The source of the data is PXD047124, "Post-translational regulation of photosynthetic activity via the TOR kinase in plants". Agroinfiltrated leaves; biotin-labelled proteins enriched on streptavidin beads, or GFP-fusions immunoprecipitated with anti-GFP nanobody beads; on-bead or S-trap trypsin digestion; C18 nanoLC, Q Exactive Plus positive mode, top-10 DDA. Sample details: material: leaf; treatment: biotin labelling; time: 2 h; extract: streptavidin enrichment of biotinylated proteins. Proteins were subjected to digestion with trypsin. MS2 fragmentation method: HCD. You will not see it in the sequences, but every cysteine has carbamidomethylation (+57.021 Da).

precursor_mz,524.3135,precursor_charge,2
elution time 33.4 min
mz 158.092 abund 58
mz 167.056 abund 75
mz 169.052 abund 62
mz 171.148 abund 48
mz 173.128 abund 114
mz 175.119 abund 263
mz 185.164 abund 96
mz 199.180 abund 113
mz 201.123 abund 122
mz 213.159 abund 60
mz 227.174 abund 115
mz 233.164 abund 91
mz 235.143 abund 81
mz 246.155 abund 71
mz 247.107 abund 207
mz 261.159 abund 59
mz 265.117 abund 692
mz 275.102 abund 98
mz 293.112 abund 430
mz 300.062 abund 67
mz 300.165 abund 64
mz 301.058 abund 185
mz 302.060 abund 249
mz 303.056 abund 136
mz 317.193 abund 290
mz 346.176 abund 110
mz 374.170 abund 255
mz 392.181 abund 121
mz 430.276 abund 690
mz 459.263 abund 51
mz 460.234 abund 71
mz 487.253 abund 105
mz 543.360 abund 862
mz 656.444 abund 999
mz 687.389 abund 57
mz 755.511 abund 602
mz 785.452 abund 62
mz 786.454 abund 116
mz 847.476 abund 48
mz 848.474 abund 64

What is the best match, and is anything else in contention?
1) EYVLLLAAR, 99%

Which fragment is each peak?
158.092 y1-NH3
175.119 y1
185.164 int(VL-CO)
199.180 int(LL-CO)
213.159 int(VL)
227.174 int(LL)
246.155 y2
265.117 a2
275.102 b2-H2O
293.112 b2
300.165 y3-NH3
317.193 y3
374.170 b3-H2O
392.181 b3
430.276 y4
487.253 b4-H2O
543.360 y5
656.444 y6
755.511 y7

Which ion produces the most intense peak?
That's y6 at m/z 656.444, in other words the last 6 residues (LLLAAR), charge 1+.

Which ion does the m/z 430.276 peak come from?
That peak, m/z 430.276, is y4: the last 4 residues (LAAR), charge 1+.

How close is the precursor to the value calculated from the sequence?
The theoretical m/z is 524.3135, which gives an error of 0.0 ppm.